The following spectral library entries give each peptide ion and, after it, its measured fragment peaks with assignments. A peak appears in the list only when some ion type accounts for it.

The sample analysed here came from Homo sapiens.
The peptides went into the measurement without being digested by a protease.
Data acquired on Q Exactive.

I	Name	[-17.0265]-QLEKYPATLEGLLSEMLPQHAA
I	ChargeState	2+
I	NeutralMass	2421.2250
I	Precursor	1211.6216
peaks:
1777.9131, Intensität 100 y17
523.2617, Intensität 91 y5
645.3232, Intensität 89 b5
627.3138, Intensität 39 b5-H2O
298.1510, Intensität 36 y3
617.3296, Intensität 20 a5
110.0717, Intensität 19 Imm-H
1266.6464, Intensität 16 y12
983.4598, Intensität 16 y9
1395.6881, Intensität 14 y13
482.2632, Intensität 12 b4
363.1767, Intensität 12 internal-PQH
1940.9838, Intensität 12 y18
1202.6165, Intensität 11 p-H2O++
1609.8240, Intensität 11 y15
1096.5496, Intensität 10 y10
636.3473, Intensität 10 y6
813.4139, Intensität 9 b7
1508.7837, Intensität 9 y14
209.1034, Intensität 9 internal-HA
434.2138, Intensität 8 internal-PQHA
//
ID confidence: confident